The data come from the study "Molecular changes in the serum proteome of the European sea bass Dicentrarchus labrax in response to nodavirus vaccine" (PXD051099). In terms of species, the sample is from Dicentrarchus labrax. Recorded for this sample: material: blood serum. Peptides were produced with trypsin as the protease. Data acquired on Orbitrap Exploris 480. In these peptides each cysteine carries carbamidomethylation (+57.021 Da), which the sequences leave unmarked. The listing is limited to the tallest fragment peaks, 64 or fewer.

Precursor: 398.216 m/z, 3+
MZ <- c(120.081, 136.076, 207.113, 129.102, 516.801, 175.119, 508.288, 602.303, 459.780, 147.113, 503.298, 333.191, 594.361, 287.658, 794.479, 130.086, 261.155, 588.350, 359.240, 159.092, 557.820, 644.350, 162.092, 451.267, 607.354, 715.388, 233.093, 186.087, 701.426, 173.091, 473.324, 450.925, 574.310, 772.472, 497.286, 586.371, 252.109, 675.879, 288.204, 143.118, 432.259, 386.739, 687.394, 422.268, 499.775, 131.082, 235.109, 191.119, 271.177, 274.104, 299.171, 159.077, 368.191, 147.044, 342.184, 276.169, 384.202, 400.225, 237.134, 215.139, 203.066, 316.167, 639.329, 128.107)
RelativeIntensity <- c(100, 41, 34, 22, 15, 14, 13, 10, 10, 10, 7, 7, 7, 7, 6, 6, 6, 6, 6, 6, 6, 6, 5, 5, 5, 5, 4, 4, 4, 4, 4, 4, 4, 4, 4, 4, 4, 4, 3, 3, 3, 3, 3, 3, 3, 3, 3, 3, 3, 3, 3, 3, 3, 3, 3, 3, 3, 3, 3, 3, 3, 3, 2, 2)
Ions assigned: immonium F = 120.081, y1 = 175.119, a2 = 207.113, b2 = 235.109, internal SDA = 274.104, y7(2+) = 386.739, y4 = 473.324, y5 = 588.350, y7 = 772.472
Proposed peptide: FSDAALN(+0.98)GIKR
Assignment confidence: more likely than not